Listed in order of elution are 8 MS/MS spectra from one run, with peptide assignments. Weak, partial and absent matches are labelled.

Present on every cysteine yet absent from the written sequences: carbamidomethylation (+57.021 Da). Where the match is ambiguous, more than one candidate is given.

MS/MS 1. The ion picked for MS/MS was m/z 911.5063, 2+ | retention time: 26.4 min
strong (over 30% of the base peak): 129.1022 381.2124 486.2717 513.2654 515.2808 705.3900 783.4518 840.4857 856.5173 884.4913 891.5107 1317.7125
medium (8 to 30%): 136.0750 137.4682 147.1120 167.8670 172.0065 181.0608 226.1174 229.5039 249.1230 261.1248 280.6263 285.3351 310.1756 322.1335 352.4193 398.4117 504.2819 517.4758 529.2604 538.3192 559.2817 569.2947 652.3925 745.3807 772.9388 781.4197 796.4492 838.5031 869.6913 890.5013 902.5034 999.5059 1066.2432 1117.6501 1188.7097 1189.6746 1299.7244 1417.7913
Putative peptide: EFKVEANIGKPQVAYK as its M+1 isotope
Match confidence: 0.99
PTMs: none | Monoisotopic mass: 1819.9832 Da | Explained intensity: 40% | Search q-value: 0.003 | Source protein: Elongation factor G (fusA, E6MHN5) | Species: Pseudoramibacter alactolyticus | Order taken from the database: E1-F2, K3-V4, E5-A6, N7-I8, G9-K10, P11-V13
Ions assigned:
y1	147.11
y2	310.18
y3	381.21
y6	705.39
y8	890.50
y10	1117.65
y12	1317.71
y14^2+	772.94
b4	504.28
y1-H2O	129.10
y12-H2O	1299.72
b4-H2O	486.27
a2	249.12
internal-PQVAY	559.28
immonium Y	136.08
y8 M+1	891.51

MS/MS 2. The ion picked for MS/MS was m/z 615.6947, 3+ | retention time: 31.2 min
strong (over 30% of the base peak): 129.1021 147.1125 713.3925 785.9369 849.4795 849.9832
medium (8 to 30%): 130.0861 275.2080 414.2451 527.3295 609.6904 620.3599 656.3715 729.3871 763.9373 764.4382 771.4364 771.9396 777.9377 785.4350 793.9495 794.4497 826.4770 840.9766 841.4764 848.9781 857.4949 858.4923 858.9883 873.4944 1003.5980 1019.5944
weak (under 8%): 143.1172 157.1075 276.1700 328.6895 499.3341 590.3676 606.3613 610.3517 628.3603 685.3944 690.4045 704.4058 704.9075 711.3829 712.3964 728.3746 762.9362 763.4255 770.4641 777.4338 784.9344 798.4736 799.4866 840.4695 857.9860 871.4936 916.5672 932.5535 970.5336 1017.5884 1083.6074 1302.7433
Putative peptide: RGVTLEGISGLRP[Oxidation]AFKK
Match confidence: 0.65
Ions assigned:
y1	147.11
y2	275.21
y5	606.36
y9	1019.59
b4	414.25
b5	527.33
b6	656.37
b6^2+	328.69
b7	713.39
b8	826.48
b10	970.53
b11	1083.61
b12^2+	620.36
b14^2+	712.40
b15^2+	785.94
b16^2+	849.98
y1-H2O	129.10
y1-NH3	130.09
b16-H2O^2+	840.98
b16-NH3^2+	841.48
a5	499.33
a7	685.39
prec-H2O^3+	609.69
internal-FK	276.17

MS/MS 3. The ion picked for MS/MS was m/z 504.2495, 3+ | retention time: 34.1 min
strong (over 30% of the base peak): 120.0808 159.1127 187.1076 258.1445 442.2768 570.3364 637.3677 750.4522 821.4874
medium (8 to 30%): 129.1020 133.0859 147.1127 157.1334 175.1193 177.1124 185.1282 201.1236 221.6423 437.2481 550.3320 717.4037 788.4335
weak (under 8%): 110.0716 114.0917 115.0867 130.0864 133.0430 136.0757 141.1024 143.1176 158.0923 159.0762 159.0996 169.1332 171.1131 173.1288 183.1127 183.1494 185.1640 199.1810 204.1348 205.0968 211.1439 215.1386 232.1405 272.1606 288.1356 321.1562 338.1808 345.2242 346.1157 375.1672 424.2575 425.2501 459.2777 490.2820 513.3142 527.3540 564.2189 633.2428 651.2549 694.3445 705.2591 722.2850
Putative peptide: ASFACNAAFGAPIGR as its M+1 isotope
Match confidence: 0.99
PTMs: only the fixed ones | Monoisotopic mass: 1508.7194 Da | Explained intensity: 34% | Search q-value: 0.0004 | Source protein: BMC domain protein (HMP0721_2479, E6MKE3) | Species: Pseudoramibacter alactolyticus | Order taken from the database: A1-S2, F3-N6
Ions assigned:
y1	175.12
y2	232.14
y3	345.22
y4	442.28
y4^2+	221.64
y5	513.31
y6	570.34
y7	717.40
y8	788.43
b2	159.08
b6	651.25
b7	722.29
y1-NH3	158.09
y4-NH3	425.25
b3-H2O	288.14
b6-H2O	633.24
b7-NH3	705.26
internal-ACN	346.12
immonium F	120.08
immonium C(cam)	133.04

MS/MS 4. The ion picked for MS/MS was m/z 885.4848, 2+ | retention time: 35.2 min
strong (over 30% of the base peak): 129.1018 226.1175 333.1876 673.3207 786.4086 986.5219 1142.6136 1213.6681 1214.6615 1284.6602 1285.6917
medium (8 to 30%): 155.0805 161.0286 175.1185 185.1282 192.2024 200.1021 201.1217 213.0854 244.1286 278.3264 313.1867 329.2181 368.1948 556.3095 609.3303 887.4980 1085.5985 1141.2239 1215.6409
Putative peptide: ATALQAAGVTVLPAGDGTR as its M+1 isotope
Match confidence: 0.99
PTMs: none | Monoisotopic mass: 1767.9479 Da | Explained intensity: 59% | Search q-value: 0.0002 | Source protein: Riboflavin biosynthesis protein RibD (ribD, E6MEE2) | Species: Pseudoramibacter alactolyticus | Order taken from the database: A1-A3, L4-A6, T10-V11, P13-D16, G17-T18
Ions assigned:
y1	175.12
y3	333.19
y7	673.32
y8	786.41
y10	986.52
y11	1085.60
y12	1142.61
b3	244.13
b6	556.31
b2-H2O	155.08
b3-H2O	226.12
b7-H2O	609.33
internal-AL	185.13
internal-QA	200.10
internal-VT	201.12
internal-ALQ	313.19

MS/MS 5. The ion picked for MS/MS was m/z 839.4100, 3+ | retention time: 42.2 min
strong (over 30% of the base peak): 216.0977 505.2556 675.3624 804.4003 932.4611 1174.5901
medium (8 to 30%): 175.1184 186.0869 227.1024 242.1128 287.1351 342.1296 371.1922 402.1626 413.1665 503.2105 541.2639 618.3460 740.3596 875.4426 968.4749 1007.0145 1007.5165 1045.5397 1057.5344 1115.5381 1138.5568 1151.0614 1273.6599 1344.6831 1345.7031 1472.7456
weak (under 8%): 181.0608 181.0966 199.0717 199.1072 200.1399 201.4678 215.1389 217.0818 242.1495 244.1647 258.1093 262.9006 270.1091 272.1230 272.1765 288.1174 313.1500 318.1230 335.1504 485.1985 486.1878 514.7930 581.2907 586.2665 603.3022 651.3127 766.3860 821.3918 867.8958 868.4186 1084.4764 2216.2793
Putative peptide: TNADTPEDAKQAVELGAEGIGLCR as its M+1 isotope
Match confidence: 0.99
PTMs: only the fixed ones | Monoisotopic mass: 2514.2020 Da | Explained intensity: 77% | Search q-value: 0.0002 | Source protein: Pyruvate, phosphate dikinase (ppdK, E6MEY3) | Species: Pseudoramibacter alactolyticus | Order taken from the database: T1-N2, P6-K10, G21-L22
Ions assigned:
y1	175.12
y2	335.15
y4	505.26
y5	618.35
y6	675.36
y7	804.40
y8	875.44
y9	932.46
y10	1045.54
y11	1174.59
y12	1273.66
y13	1344.68
y14	1472.75
y19^2+	1007.01
y20^2+	1057.53
b2	216.10
b3	287.14
b4	402.16
b5	503.21
b11^2+	586.27
y2-NH3	318.12
b2-NH3	199.07
b3-NH3	270.11
b5-H2O	485.20
b5-NH3	486.19
internal-TP-H2O	181.10
internal-NA	186.09
internal-TP	199.11
internal-AK	200.14
internal-DT	217.08
internal-PE	227.10
internal-LGA	242.15
internal-GAE	258.11
internal-ADT	288.12
internal-PED	342.13
internal-ELGA	371.19
internal-PEDA	413.17
internal-PEDAK	541.26
y19^2+ M+1	1007.52

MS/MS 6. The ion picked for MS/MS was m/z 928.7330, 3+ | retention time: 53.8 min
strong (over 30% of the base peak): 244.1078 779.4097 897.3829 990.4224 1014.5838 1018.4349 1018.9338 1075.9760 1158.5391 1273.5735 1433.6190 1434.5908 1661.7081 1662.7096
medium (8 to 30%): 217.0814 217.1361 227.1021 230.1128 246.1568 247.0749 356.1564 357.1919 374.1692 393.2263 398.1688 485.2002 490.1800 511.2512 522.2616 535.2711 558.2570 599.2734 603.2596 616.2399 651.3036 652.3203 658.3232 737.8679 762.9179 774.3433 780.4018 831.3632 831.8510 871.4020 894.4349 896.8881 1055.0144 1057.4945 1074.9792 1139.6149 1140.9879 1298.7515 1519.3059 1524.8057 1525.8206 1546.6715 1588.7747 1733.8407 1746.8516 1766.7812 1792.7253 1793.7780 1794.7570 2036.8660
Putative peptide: TGAGSEMLGWMDLCDTYDKEEFAR as its M+2 isotope
Match confidence: 0.99
PTMs: only the fixed ones | Monoisotopic mass: 2781.1721 Da | Explained intensity: 55% | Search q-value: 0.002 | Source protein: Glucose-6-phosphate isomerase (pgi, E6ME30) | Species: Pseudoramibacter alactolyticus | Order taken from the database: T1-A3, G4-S5, E6-M7, G9-W10, A23-R24
Ions assigned:
y2	246.16
y3	393.23
y4	522.26
y5	651.30
y6	779.41
y7	894.43
y8	1057.49
y9	1158.54
y10	1273.57
y11	1433.62
y12	1546.67
y13	1661.71
y13^2+	831.36
y14	1792.73
y14^2+	896.89
y16^2+	1018.43
y17^2+	1074.98
b3	230.11
b5	374.17
b10	990.42
b5-H2O	356.16
b6-H2O	485.20
b7-H2O	616.24
internal-SE	217.08
internal-GW	244.11
internal-MD	247.07
internal-LGW	357.19
internal-GWMD	490.18
y14^2+ M+1	897.38
y16^2+ M+1	1018.93
y13 M+1	1662.71

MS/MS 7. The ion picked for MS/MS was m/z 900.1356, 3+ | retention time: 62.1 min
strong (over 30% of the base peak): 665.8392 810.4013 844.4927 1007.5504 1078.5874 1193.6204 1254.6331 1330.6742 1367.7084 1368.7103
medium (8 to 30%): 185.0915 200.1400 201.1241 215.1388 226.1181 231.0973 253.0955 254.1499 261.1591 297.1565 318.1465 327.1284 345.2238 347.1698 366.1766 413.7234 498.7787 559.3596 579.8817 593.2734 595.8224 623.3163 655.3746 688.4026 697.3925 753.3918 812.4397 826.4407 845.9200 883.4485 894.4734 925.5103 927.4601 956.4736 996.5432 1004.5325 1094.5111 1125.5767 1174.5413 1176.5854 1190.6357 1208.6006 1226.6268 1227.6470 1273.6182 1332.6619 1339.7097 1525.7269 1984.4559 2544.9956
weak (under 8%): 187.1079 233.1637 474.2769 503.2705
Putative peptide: RQALIDEVAEEIHDAYGVETLAVR as its M+1 isotope
Match confidence: 0.99
PTMs: none | Monoisotopic mass: 2696.3770 Da | Explained intensity: 64% | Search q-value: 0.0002 | Source protein: Oxidoreductase, short chain dehydrogenase/reductase family protein (HMP0721_1453, E6MHG8) | Species: Pseudoramibacter alactolyticus | Order taken from the database: R1-D6, G17-V18, T20-L21, A22-R24
Ions assigned:
y3	345.22
y5	559.36
y6	688.40
y8	844.49
y9	1007.55
y10	1078.59
y11	1193.62
y12	1330.67
y12^2+	665.84
b6	697.39
b7	826.44
b7^2+	413.72
b8	925.51
b9	996.54
b9^2+	498.78
b10	1125.58
b11	1254.63
b12	1367.71
b14^2+	810.40
b15^2+	845.92
b16^2+	927.46
y11-NH3	1176.59
internal-TL	215.14
internal-ET	231.10
internal-IHD	366.18
b12 M+1	1368.71

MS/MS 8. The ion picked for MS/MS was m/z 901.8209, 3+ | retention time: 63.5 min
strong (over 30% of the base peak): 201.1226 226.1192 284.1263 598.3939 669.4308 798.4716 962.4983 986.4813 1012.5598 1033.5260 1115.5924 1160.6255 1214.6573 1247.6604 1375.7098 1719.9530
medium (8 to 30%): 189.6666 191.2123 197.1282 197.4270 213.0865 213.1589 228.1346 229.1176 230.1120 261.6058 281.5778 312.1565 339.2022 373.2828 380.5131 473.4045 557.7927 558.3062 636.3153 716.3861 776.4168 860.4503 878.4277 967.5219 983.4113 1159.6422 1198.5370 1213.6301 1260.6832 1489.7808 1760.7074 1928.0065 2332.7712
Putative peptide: LGPVNKETQFVLDTFDVEAPQLIK as its M+2 isotope
Match confidence: 0.85
Competing matches: LGPVN[Deamidated]KETQFVLDTFDVEAPQLIK as its M+1 isotope [0.05]
The extra dalton could be deamidation or an isotope peak.
PTMs: none | Monoisotopic mass: 2700.4374 Da | Explained intensity: 31% | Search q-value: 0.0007 | Source protein: inorganic diphosphatase (HMP0721_2076, E6MJ91) | Species: Pseudoramibacter alactolyticus | Order taken from the database: L1-Q9, V11-L12, D16-V17, P20-Q21, L22-K24
Ions assigned (best match):
y3	373.28
y5	598.39
y6	669.43
y7	798.47
y9	1012.56
y10	1159.64
y11	1260.68
y12	1375.71
b9	967.52
b10^2+	557.79
internal-PQL	339.20

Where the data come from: The study's record names Anaerostipes caccae and Pseudoramibacter alactolyticus. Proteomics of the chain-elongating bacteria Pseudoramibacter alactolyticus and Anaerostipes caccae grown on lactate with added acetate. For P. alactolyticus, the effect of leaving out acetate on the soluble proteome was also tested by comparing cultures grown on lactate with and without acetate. Sample conditions: material: cells; time: mid-exponential phase. Proteolytic enzyme: trypsin. The instrument in this experiment was Q Exactive; ions were fragmented by HCD.